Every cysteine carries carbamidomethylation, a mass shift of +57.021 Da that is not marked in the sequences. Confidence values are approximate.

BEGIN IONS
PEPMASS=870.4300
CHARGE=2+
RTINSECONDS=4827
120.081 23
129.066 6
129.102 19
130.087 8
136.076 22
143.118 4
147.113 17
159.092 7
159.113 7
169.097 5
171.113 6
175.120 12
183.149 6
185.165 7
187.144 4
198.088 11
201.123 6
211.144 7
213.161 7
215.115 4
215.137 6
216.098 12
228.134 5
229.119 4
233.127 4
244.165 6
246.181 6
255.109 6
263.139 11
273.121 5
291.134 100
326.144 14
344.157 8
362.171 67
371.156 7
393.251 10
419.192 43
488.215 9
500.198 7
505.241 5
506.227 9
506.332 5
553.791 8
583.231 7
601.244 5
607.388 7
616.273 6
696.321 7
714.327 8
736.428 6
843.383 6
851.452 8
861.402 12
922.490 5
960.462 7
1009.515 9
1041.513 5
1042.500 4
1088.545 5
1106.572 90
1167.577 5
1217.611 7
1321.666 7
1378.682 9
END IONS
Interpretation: [Formyl]-YVAGSQPSADETLFVK
Conf.: 0.85
Modifications: formylation on the N-terminus
Elemental formula: C78H118N18O27
Calculated mass: 1738.8414 Da
Error: +2.3 ppm
Bonds covered: 14 of 15
From protein: Fructose-bisphosphate aldolase (FBA1, D7FNZ9)
Species: Ectocarpus siliculosus
Observed mass: 1738.845 Da
Stretches of unproven order: Y1-V2
Interpreted peaks: 120.081 imm F, 129.066 int. AG, 129.102 y1-H2O, 130.087 y1-NH3, 136.076 imm Y, 143.118 int. VA-CO, 147.113 y1, 171.113 int. VA, 187.144 int. TL-CO, 198.088 int. SQ-H2O, 215.137 int. TL, 216.098 int. SQ, 228.134 int. VAG, 246.181 y2, 263.139 a2, 273.121 b2-H2O, 291.134 b2, 344.157 b3-H2O, 362.171 b3, 371.156 int. PSAD, 393.251 y3, 419.192 b4, 488.215 b5-H2O, 500.198 int. PSADE, 506.227 b5, 506.332 y4, 553.791 y10^2+, 601.244 int. PSADET, 607.388 y5, 616.273 b6-H2O, 736.428 y6, 851.452 y7, 922.490 y8, 1009.515 y9, 1106.572 y10, 1217.611 y11-NH3, 1321.666 y12, 1378.682 y13

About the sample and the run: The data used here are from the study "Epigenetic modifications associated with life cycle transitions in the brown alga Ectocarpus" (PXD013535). The sample derives from Ectocarpus siliculosus. Conditions of this sample: strain: Ec32; material: histones from isolated nuclei; extract: acid-extracted histones, SDS-PAGE gel band, protease digest. The protease here was trypsin. Mass spectrometer: Q Exactive HF-X. Fragmentation method: HCD.